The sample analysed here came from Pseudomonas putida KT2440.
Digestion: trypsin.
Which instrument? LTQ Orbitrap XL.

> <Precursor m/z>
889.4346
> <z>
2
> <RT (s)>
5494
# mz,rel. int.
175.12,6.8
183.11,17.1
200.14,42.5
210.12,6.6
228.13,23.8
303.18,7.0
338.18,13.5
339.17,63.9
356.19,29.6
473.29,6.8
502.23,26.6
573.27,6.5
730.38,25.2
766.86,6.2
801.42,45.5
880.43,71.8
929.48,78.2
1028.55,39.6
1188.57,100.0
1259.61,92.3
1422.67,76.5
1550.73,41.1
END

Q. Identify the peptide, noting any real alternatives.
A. QVQYAC[Carbamidomethyl]VQAQEAVQR (0.99)

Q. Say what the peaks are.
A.
1188.57  y10
1259.61  y11
929.48  y8
1422.67  y12
880.43  precursor-H2O²⁺
339.17  b3-NH3
801.42  y7
200.14  a2
1550.73  y13
1028.55  y9
356.19  b3
502.23  b4-NH3
730.38  y6
228.13  b2
338.18  b3-H2O
303.18  y2
473.29  y4
175.12  y1
210.12  b2-H2O
573.27  b5-NH3
766.86  y13-H2O²⁺